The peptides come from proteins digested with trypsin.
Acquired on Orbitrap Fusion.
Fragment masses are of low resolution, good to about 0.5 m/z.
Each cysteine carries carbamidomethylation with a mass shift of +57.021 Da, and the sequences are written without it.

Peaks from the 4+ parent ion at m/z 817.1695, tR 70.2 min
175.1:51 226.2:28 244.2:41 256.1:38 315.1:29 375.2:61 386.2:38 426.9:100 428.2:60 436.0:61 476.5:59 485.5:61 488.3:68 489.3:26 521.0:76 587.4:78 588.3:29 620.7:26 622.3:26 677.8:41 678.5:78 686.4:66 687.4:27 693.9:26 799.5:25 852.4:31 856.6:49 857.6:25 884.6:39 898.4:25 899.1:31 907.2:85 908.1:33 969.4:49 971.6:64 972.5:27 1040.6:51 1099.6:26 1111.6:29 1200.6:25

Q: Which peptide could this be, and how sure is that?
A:
  RGHVTAFTVAAQDVPGASDGQTQDGLVVIAER [very high, 99%]

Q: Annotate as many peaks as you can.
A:
175.1 y1
375.2 y3
436.0 b8++
485.5 b9++
488.3 y4
489.3 y4 iso1
521.0 b10++
587.4 y5
588.3 y5 iso1
620.7 b12++
622.3 b6
686.4 y6
687.4 y6 iso1
799.5 y7
856.6 y8
857.6 y8 iso1
898.4 y18-NH3++ or y18-H2O++
907.2 y18++
969.4 b20++ or b9
971.6 y9
972.5 y9 iso1
1040.6 b10
1099.6 y10
1111.6 b11
1200.6 y11

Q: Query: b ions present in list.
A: b6, b8, b9, b10, b11 and b12.